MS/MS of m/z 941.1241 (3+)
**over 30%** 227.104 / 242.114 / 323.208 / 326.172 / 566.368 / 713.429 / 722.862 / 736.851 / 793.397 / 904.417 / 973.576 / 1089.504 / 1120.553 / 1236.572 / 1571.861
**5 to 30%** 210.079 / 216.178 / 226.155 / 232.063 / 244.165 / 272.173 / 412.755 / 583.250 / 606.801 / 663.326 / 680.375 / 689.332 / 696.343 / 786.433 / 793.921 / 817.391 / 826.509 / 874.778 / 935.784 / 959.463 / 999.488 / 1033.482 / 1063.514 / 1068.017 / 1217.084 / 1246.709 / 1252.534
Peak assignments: 689.332 [y6], 817.391 [y8], 904.417 [y9], 1089.504 [y11], 1236.572 [y12], 1063.514 [y19++], 1217.084 [y22++], 242.114 [b3], 696.343 [b7], 663.326 [b12++], 736.851 [b13++], 793.397 [b14++], 959.463 [b17++]
Top candidate: [+26.0157]-SGAFGHLFRPDNFIFGQSGAGNNWAK (prob. 0.30)
Measured neutral mass: 2820.350 Da

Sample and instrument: The sample comes from Mus musculus. The enzyme used for digestion was trypsin. Spectra from Q Exactive HF, fragmentation method HCD.